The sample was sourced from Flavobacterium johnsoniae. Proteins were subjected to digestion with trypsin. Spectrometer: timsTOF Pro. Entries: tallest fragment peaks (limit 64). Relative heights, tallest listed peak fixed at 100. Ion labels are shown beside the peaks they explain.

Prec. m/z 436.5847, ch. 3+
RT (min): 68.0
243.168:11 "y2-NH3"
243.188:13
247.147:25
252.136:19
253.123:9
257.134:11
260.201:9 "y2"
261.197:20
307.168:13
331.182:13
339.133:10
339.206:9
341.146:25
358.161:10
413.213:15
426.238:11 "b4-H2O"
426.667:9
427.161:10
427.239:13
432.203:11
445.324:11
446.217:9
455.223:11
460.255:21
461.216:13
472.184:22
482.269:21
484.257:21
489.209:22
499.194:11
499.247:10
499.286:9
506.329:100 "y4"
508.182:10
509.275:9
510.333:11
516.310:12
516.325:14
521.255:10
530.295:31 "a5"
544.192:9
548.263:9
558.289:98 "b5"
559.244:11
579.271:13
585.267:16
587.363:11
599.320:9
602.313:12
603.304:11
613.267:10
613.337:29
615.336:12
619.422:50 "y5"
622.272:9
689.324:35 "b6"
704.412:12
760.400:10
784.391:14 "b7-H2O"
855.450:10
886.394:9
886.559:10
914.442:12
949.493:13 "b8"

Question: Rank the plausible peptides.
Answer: SIKDNMLFVLK 99%

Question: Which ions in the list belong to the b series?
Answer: b5, b6 and b8.

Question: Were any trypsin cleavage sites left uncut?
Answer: 1, on the C-terminal side of K3.